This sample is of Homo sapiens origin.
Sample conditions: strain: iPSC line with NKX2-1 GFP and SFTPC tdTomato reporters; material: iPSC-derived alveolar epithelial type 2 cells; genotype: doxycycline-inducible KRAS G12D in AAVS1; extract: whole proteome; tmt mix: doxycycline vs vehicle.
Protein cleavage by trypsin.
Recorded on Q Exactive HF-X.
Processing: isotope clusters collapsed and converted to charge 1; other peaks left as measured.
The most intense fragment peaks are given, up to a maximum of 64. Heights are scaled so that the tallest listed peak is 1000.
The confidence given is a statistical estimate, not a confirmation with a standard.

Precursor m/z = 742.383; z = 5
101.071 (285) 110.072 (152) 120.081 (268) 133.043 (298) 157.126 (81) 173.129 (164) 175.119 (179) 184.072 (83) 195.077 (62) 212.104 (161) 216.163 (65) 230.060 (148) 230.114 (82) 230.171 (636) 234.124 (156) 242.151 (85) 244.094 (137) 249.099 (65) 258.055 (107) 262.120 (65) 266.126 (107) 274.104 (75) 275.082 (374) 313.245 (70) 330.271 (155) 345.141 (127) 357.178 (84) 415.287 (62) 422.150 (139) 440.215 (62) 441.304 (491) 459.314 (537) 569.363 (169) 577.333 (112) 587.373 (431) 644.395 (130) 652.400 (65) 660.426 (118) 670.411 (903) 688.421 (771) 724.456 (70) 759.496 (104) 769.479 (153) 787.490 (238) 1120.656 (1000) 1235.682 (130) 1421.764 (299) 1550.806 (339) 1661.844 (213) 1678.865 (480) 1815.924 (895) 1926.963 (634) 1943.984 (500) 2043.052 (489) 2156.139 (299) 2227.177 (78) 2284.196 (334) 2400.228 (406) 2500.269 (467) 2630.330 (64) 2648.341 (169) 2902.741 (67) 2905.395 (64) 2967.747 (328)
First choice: [+229.1629]-KTQTVC[+57.0215]NFTDGALVQHQEWDGK[+229.1629]ESTITR
Certainty: 75%
Competing matches: K[+229.1629]TQTVC[+57.0215]NFTDGALVQHQEWDGK[+229.1629]ESTITR 25%
Same sequence; the site is what is uncertain.
From protein: Fatty acid-binding protein 5 (FABP5, Q01469); Taxon: Homo sapiens; Neutral mass: 3706.879 Da
Assigned peaks, assuming the first:
  1120.656 y8
  670.411 b4-18
  1815.924 y13
  688.421 b4
  230.171 tag ion
  1926.963 y14-17
  459.314 b2
  1943.984 y14
  441.304 b2-18
  2043.052 y15
  1678.865 y12
  2500.269 y20
  587.373 b3
  275.082 int C[+57.0215]N
  1550.806 y11
  2284.196 y18
  2156.139 y16
  1421.764 y10
  133.043 C(cam) immonium
  101.071 Q immonium
  120.081 F immonium
  787.490 b5
  1661.844 y12-17
  175.119 y1
  569.363 b3-18
  212.104 int TQ-18
  234.124 int NF-28
  330.271 a1
  769.479 b5-18
  110.072 H immonium
  422.150 int C[+57.0215]NF
  244.094 int DGA
  1235.682 y9
  345.141 int TDGA
  660.426 a4
  577.333 y5
  266.126 int QH
  759.496 a5
  242.151 int GAL
  357.178 int DGAL
  230.114 int TQ
  2227.177 y17
  274.104 int TDG
  262.120 int NF
  2630.330 y21-17
  415.287 int GK[+229.1629]